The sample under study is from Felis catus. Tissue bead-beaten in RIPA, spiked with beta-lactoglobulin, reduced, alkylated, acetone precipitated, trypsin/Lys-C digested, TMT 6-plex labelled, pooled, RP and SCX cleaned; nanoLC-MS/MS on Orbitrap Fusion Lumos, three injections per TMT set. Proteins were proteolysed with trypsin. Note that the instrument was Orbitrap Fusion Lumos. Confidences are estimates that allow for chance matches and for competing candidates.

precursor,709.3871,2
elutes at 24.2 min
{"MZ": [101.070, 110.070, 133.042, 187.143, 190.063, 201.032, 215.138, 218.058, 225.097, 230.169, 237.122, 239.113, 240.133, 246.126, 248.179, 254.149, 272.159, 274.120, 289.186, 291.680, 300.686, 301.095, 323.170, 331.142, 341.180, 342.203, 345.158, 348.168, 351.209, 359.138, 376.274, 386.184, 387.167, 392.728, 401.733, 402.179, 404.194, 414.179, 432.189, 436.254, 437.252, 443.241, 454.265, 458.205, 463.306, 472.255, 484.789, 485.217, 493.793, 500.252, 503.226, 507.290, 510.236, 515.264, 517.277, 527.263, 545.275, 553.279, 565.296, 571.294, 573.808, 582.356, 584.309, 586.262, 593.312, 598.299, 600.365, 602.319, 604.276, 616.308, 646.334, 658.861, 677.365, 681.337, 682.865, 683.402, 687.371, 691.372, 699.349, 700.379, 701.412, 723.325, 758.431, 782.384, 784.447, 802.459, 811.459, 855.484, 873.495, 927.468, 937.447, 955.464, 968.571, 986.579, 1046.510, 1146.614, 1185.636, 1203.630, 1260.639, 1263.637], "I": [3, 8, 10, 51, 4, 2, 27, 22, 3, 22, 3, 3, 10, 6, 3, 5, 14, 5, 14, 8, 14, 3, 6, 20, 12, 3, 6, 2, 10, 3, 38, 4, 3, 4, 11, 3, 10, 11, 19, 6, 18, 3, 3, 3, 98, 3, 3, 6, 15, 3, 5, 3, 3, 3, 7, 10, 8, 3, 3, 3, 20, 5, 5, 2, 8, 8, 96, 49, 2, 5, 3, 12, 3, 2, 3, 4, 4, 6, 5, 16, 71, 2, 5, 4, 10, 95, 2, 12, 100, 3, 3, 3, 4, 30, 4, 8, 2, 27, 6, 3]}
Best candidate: TLGC(+57.02)LATTHSK(+229.16)
Conf.: very strong
Mods: carbamidomethylation on C4 and a TMT 6/10/11-plex tag on K11 | Elemental formula: C57[13C]4H105N16[15N]O19S | Calculated monoisotopic mass: 1416.7598 Da | Mass error: -0.1 ppm | Intensity explained: 84% | Backbone bonds with an ion: 10 of 10 | Protein match: 4-aminobutyrate aminotransferase, mitochondrial (ABAT, A0ABI7WPM3) | Taxon: Felis catus
Interpreted peaks: y_6 873.495 | y_2 463.306 | y_3 600.365 | y_5 802.459 | y_4 701.412 | a_2 187.143 | y_9++ 602.319 | y_1 376.274 | y_7 986.579 | y_9 1203.630 | b_2 215.138 | whole tag 230.169 | int(GC(+57.02)) 218.058 | y_8++ 573.808 | int(LGC(+57.02)) 331.142 | b_4 432.189 | y_6++ 437.252 | precursor-H2O++ 700.379 | y_7++ 493.793 | b_3 272.159 | y_10++ 658.861 | y_6-H2O 855.484 | y_5++ 401.733 | b_4-H2O 414.179 | a_4 404.194 | imm. C(cam) 133.042 | b_5-H2O 527.263 | y_5-H2O 784.447 | b_6-H2O 598.299 | imm. H 110.070 | y_9-H2O++ 593.312 | b_5 545.275 | y_8 1146.614 | a_5 517.277 | int(C(+57.02)L-CO) 246.126 | int(C(+57.02)LA) 345.158 | b_7-H2O 699.349 | b_3-H2O 254.149 | y_3-H2O 582.356 | int(C(+57.02)L) 274.120 | b_6 616.308 | int(GC(+57.02)-CO) 190.063 | y_4-H2O 683.402 | y_5-H2O++ 392.728 | y_7-H2O 968.571 | int(TH) 239.113 | b_9-H2O 937.447 | int(GC(+57.02)LA) 402.179 | y_7-H2O++ 484.789 | y_8-NH3++ 565.296 | b_9 955.464 | a_9 927.468 | int(HS) 225.097